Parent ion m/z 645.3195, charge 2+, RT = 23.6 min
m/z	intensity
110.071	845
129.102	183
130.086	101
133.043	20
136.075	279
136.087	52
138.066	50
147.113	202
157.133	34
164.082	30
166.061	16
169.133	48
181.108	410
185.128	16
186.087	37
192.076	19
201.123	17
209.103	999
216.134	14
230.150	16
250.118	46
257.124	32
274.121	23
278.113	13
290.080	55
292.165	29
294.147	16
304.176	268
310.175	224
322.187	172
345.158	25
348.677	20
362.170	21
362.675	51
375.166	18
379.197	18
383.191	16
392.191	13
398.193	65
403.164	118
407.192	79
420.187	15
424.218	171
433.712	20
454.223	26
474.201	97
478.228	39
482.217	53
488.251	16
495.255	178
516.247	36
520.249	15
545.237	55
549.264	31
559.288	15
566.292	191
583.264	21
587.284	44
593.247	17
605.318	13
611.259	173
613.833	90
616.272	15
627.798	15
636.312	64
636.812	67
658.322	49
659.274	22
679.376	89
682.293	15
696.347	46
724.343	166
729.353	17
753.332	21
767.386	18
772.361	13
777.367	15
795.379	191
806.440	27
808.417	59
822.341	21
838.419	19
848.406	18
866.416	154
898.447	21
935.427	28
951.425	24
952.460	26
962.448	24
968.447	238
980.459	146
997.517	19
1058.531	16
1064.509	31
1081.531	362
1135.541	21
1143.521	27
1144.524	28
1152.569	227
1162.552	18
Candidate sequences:
#1 HAIC(cam)EIAANYK, probability 0.99
Molecular formula: C56H88N16O17S
Calculated mass: 1288.6234 Da
Mass error: +0.8 ppm
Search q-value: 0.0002
Organism: Homo sapiens
Fragment assignments: 209.103 b2; 110.071 H immonium; 181.108 a2; 1081.531 y9; 136.075 Y immonium; 304.176 b3-H2O; 968.447 y8; 1152.569 y10; 310.175 y2; 147.113 y1; 795.379 b7; 566.292 y5; 129.102 y1-H2O; 495.255 y4; 611.259 b5; 322.187 b3; 424.218 y3; 724.343 b6; 866.416 b8; 980.459 b9; 403.164 internal-IC(cam)E; 130.086 y1-NH3; 474.201 internal-AIC(cam)E; 679.376 y6; 407.192 y3-NH3; 636.812 parent-H2O^2 13C; 398.193 b7^2; 636.312 parent-H2O^2; 808.417 y7; 290.080 internal-C(cam)E; 482.217 b4; 362.675 b6^2; 696.347 a6; 250.118 internal-NY-CO; 478.228 y4-NH3; 186.087 internal-AN; 516.247 internal-IC(cam)EI; 157.133 internal-AI-CO; 257.124 internal-AAN; 1064.509 y9-NH3; 549.264 y5-NH3; 292.165 y2-H2O; 1144.524 b10 13C; 1143.521 b10; 952.460 a9; 454.223 a4; 345.158 internal-AIC(cam); 951.425 y8-NH3; 962.448 b9-H2O; 274.121 internal-IC(cam); 1135.541 y10-NH3; 583.264 a5; 133.043 C(cam) immonium; 433.712 b8^2; 838.419 a8; 848.406 b8-H2O; 767.386 a7; 593.247 b5-H2O; 185.128 internal-AI; 420.187 internal-AANY; 777.367 b7-H2O; 278.113 internal-NY

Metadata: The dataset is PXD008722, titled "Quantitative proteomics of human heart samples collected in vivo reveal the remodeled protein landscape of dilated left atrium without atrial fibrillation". Sample from Homo sapiens. For digestion, trypsin was used. Note that the data were acquired on Q Exactive with HCD fragmentation.